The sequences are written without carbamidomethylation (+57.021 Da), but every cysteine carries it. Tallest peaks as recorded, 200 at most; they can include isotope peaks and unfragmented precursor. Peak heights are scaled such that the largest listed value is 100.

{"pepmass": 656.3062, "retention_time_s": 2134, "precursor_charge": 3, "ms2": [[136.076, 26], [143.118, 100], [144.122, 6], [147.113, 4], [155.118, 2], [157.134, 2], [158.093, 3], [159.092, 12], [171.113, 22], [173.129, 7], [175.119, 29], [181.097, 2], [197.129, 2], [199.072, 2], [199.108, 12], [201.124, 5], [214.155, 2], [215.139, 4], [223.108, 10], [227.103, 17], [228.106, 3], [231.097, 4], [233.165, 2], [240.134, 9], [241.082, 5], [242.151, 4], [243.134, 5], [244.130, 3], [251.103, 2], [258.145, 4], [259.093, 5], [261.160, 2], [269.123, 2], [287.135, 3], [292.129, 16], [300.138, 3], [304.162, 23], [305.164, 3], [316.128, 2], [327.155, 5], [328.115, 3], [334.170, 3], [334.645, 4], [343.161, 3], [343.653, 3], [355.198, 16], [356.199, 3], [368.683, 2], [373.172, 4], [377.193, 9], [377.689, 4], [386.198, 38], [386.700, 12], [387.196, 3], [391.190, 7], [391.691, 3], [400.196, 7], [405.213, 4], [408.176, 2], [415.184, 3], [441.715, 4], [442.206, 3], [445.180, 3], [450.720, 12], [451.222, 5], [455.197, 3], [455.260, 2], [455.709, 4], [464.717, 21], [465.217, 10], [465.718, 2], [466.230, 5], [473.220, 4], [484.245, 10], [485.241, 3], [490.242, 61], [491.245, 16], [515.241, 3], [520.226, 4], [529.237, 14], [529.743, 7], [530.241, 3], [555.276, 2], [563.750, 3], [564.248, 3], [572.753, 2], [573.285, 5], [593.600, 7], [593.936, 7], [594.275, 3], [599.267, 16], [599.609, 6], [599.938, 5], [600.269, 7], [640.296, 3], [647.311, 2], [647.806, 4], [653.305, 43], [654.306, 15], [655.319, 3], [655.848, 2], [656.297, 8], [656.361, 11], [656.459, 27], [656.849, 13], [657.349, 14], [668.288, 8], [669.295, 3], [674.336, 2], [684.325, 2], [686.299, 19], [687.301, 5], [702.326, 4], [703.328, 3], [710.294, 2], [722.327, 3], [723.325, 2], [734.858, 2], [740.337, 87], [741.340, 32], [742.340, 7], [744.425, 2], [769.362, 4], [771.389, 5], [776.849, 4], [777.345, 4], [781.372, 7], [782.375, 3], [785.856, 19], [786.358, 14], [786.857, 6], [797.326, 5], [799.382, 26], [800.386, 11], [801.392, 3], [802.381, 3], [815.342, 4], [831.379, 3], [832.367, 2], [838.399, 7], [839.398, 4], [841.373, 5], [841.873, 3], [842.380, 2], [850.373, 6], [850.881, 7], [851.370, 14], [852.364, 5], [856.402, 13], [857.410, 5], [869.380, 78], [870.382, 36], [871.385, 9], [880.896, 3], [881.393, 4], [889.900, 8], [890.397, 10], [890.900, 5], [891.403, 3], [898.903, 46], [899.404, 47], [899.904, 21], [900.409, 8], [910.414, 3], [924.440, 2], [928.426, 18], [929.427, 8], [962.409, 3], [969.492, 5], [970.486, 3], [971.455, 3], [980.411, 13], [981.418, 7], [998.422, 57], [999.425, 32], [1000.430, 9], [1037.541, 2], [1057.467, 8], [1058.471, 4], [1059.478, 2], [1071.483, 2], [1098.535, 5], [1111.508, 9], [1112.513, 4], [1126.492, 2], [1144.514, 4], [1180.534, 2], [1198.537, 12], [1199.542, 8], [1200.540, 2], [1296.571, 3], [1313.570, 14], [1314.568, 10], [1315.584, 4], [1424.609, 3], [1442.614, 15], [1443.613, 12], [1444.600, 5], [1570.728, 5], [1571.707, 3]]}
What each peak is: 175.119: y1 +R; 304.162: y2 +E; 490.242: y3 +W; 653.305: y4 +Y; 327.155: y4^2; 740.337: y5 +S; 869.380: y6 +E; 998.422: y7 +E; 1111.508: y8 +L; 1198.537: y9 +S; 1313.570: y10 +D; 1442.614: y11 +E; 785.856: y12^2 +K; 850.373: y13^2 +E; 898.903: y14^2 +P; 599.609: y14^3; 171.113: b2 +GL; 856.402: b8; 969.492: b9 +L; 1098.535: b10 +E; 158.093: y1-NH3; 287.135: y2-NH3; 473.220: y3-NH3; 722.327: y5-H2O; 851.370: y6-H2O; 980.411: y7-H2O; 1180.534: y9-H2O; 1424.609: y11-H2O; 776.849: y12-H2O^2; 777.345: y12-NH3^2; 841.373: y13-H2O^2; 889.900: y14-H2O^2; 838.399: b8-H2O; 143.118: a2; 173.129: internal SL-CO; 199.108: internal PE-CO; 201.124: internal SL; 215.139: internal LE-CO; 223.108: internal SY-CO; 227.103: internal PE; 231.097: internal EE-CO; 240.134: internal EK-H2O; 241.082: internal EE-H2O; 243.134: internal LE; 251.103: internal SY; 258.145: internal EK; 259.093: internal EE; 316.128: internal WE; 355.198: internal PEK; 373.172: internal KED; 484.245: internal PEKE; 599.267: internal PEKED; 686.299: internal PEKEDS; 136.076: immonium Y; 159.092: immonium W; 144.122: a2 13C; 228.106: internal PE 13C; 305.164: y2 13C; 356.199: internal PEK 13C; 485.241: internal PEKE 13C; 491.245: y3 13C; 599.938: y14^3 13C; 600.269: y14^3 13C2; 654.306: y4 13C; 655.319: y4 13C2; 687.301: internal PEKEDS 13C; 723.325: y5-H2O 13C; 741.340: y5 13C; 742.340: y5 13C2; 786.358: y12^2 13C; 786.857: y12^2 13C2; 839.398: b8-H2O 13C; 841.873: y13-H2O^2 13C; 842.380: y13-H2O^2 13C2; 850.881: y13^2 13C; 852.364: y6-H2O 13C; 857.410: b8 13C; 870.382: y6 13C; 871.385: y6 13C2; 890.397: y14-H2O^2 13C; 890.900: y14-H2O^2 13C2; 891.403: y14-H2O^2 13C3; 899.404: y14^2 13C; 899.904: y14^2 13C2; 900.409: y14^2 13C3; 970.486: b9 13C; 981.418: y7-H2O 13C; 999.425: y7 13C; 1000.430: y7 13C2; 1112.513: y8 13C; 1199.542: y9 13C; 1200.540: y9 13C2; 1314.568: y10 13C; 1315.584: y10 13C2; 1443.613: y11 13C; 1444.600: y11 13C2
Putative IDs: {"GLPEKEDSLEESYWER": "confident, 99%"}
Modifications: none
Formula: C86H127N21O32
Bond coverage: 14 of 15
Protein match: Guanosine-inosine kinase (gsk, A0A6L9JSE3)
Residues: 421-436
Order not shown by the fragments: G1-L2

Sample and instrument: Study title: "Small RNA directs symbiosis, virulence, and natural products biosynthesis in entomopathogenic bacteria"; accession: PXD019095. This one is from Photorhabdus laumondii. Digestion was done with trypsin. The instrument used was Q Exactive.